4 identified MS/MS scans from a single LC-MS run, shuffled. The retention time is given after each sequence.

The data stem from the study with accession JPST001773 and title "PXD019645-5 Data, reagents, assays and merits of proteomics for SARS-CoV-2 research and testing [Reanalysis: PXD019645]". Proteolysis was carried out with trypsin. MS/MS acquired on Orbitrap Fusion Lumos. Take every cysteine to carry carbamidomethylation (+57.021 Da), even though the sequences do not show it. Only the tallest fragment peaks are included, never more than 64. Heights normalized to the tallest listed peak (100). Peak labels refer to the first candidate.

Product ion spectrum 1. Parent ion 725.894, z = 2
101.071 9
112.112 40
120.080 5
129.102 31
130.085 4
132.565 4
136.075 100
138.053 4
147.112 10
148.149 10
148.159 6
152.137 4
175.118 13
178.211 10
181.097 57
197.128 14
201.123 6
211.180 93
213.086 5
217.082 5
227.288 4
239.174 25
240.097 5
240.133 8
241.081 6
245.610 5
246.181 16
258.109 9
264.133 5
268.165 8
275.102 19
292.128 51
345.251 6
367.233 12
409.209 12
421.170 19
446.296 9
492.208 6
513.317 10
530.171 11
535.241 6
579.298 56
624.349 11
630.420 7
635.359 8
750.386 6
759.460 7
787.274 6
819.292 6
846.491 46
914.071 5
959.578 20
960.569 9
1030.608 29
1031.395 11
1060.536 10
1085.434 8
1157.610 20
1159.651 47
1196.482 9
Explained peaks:
147.112  y1 +K
246.181  y2 +V
345.251  y3 +V
446.296  y4 +T
630.420  y6 +LA
759.460  y7 +E
846.491  y8 +S
959.578  y9 +L
1030.608  y10 +A
1159.651  y11 +E
292.128  b2 +YQ
421.170  b3 +E
492.208  b4 +A
129.102  y1-H2O
130.085  y1-NH3
635.359  y12-H2O(2+)
275.102  b2-NH3
264.133  a2
201.123  int(LS)
217.082  int(SE)
240.097  int(QE-H2O)
258.109  int(QE)
101.071  immonium Q
136.075  immonium Y
Interpretation: YQEALSELATVVK (confident)
Eluted at 12.6 min

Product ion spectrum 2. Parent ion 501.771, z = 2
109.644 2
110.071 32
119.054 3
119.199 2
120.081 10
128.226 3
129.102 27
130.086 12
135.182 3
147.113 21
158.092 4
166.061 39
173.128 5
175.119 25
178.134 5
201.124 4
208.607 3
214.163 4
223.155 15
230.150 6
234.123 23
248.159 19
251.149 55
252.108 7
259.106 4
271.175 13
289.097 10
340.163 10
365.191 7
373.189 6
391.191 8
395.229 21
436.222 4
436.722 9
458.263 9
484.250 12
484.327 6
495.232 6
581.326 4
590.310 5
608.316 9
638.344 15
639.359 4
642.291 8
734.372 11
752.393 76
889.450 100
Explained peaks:
147.113  y1 +K
248.159  y2 +T
395.229  y3 +F
581.326  y5 +SV
638.344  y6 +G
752.393  y7 +N
889.450  y8 +H
251.149  b2 +IH
365.191  b3 +N
608.316  b6 +GSV
129.102  y1-H2O
130.086  y1-NH3
230.150  y2-H2O
734.372  y7-H2O
436.222  y8-H2O(2+)
436.722  y8-NH3(2+)
590.310  b6-H2O
223.155  a2
252.108  int(HN)
110.071  immonium H
120.081  immonium F
Interpretation: IHNGSVFTK (confident)
Eluted at 3.5 min

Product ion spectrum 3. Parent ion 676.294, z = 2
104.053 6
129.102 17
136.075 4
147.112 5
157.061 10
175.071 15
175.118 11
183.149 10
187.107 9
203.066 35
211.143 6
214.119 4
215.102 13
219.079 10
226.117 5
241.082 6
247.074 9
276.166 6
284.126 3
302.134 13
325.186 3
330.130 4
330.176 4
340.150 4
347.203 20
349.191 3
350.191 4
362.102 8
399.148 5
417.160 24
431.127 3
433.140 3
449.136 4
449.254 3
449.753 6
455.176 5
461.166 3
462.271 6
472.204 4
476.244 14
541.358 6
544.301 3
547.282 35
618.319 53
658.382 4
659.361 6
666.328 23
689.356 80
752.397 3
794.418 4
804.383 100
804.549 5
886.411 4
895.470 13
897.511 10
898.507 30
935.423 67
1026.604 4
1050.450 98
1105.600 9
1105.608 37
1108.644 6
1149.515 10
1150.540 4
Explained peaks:
175.118  y1 +R
276.166  y2 +T
347.203  y3 +A
476.244  y4 +E
547.282  y5 +A
618.319  y6 +A
689.356  y7 +A
804.383  y8 +D
935.423  y9 +M
1050.450  y10 +D
1149.515  y11 +V
203.066  b2 +SD
302.134  b3 +V
417.160  b4 +D
330.176  y3-NH3
284.126  b3-H2O
399.148  b4-H2O
175.071  a2
187.107  int(DV-CO)
214.119  int(AAA)
215.102  int(DV)
219.079  int(DM-CO)
247.074  int(DM)
330.130  int(DVD)
362.102  int(DMD)
433.140  int(DMDA)
461.166  int(DVDM)
104.053  immonium M
Interpretation: SDVDMDAAAEATR (confident)
Eluted at 7.2 min

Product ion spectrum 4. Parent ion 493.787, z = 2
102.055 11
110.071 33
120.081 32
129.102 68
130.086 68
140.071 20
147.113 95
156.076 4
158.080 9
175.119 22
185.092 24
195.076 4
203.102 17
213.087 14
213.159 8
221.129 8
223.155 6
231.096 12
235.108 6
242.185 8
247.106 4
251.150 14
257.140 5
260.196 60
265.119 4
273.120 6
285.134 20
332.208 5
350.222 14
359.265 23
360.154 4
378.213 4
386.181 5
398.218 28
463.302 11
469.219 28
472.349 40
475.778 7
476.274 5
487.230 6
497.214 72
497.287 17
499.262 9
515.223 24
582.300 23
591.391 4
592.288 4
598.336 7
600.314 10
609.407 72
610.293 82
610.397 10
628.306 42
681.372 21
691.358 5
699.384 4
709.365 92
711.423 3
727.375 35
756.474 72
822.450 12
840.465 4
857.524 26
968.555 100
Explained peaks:
147.113  y1 +K
260.196  y2 +L
359.265  y3 +V
472.349  y4 +L
609.407  y5 +H
756.474  y6 +F
857.524  y7 +T
231.096  b2 +ET
515.223  b4 +FH
628.306  b5 +L
727.375  b6 +V
840.465  b7 +L
129.102  y1-H2O
130.086  y1-NH3
242.185  y2-H2O
213.087  b2-H2O
360.154  b3-H2O
497.214  b4-H2O
610.293  b5-H2O
709.365  b6-H2O
822.450  b7-H2O
102.055  a1
203.102  a2
487.230  a4
600.314  a5
699.384  a6
213.159  int(LV)
223.155  int(HL-CO)
251.150  int(HL)
257.140  int(FH-CO)
285.134  int(FH)
386.181  int(TFH)
398.218  int(FHL)
463.302  int(HLVL)
497.287  int(FHLV)
499.262  int(TFHL)
110.071  immonium H
120.081  immonium F
Interpretation: ETFHLVLK (confident)
Eluted at 8.6 min